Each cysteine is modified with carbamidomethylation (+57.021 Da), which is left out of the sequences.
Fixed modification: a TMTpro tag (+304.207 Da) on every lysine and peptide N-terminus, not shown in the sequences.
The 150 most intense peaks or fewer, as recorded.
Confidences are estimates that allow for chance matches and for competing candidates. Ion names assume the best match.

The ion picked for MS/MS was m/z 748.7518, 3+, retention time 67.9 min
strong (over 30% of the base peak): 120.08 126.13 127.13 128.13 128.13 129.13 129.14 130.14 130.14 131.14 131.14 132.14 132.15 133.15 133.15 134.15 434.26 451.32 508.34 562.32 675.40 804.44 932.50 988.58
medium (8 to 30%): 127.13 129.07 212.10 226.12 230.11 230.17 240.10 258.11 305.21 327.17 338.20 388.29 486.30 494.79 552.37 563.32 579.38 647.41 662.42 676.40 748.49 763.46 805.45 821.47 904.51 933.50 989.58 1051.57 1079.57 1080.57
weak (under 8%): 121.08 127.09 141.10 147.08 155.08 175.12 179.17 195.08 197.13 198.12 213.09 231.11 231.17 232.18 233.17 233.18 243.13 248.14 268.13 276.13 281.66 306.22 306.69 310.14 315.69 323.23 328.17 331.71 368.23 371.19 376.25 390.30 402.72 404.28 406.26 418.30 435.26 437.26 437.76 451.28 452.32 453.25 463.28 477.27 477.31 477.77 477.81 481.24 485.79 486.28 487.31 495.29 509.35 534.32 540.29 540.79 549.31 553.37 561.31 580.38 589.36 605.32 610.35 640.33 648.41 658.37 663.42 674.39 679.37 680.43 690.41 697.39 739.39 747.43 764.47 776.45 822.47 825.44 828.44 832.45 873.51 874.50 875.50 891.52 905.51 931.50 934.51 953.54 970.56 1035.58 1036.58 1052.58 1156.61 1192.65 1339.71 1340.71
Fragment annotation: imm(F) 120.08 | imm(F) isotope 121.08 | reporter ion 126.13 | reporter ion 127.13 | reporter ion 127.13 | reporter ion 128.13 | reporter ion 128.13 | internal AG 129.07 | reporter ion 129.13 | reporter ion 129.14 | reporter ion 130.14 | reporter ion 130.14 | reporter ion 131.14 | reporter ion 131.14 | reporter ion 132.14 | reporter ion 132.15 | reporter ion 133.15 | reporter ion 133.15 | reporter ion 134.15 | internal PQ-28 198.12 | internal TAG-18 212.10 | internal PQ 226.12 | internal TAG 230.11 | internal EQ-18 240.10 | internal IE 243.13 | internal QF-28 248.14 | internal EQ 258.11 | internal QF 276.13 | whole tag 305.21 | whole tag isotope 306.22 | y4-18^2+ 331.71 | internal QIE 371.19 | a1 406.26 | b1 434.26 | b1 isotope 435.26 | y1 451.32 | y1 isotope 452.32 | y2 508.34 | y2 isotope 509.35 | a2 534.32 | b2 562.32 | b2 isotope 563.32 | y3 579.38 | y3 isotope 580.38 | a3 647.41 | a3 isotope 648.41 | b3-17 658.37 | y4-18 662.42 | y4-18 isotope 663.42 | b3 675.40 | b3 isotope 676.40 | y4 680.43 | y5-64 763.46 | y5-64 isotope 764.47 | a4 776.45 | b4 804.44 | b4 isotope 805.45 | y6-64 891.52 | a5 904.51 | a5 isotope 905.51 | b5 932.50 | b5 isotope 933.50 | b5 2nd isotope 934.51 | y7-64 988.58 | y7-64 isotope 989.58 | a6 1051.57 | a6 isotope 1052.58 | b6 1079.57 | b6 isotope 1080.57 | b7 1192.65
Best hit: EQIEQFIPQM(ox)TAGK 0.90
PTMs: oxidation on M10
Theoretical neutral mass: 2243.2117 Da
Error: +9.7 ppm
Intensity explained: 83%
Backbone bonds with an ion: 11 of 13
Taxon: Rattus norvegicus
Precursor neutral mass: 2243.234 Da

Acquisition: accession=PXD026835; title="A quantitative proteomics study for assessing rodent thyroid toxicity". Species of origin: Rattus norvegicus. The sample: strain: Wistar (RjHan:WI), male; material: liver; fraction: 1. The proteins underwent trypsin digestion. Mass spectrometer Q Exactive HF, fragmentation HCD.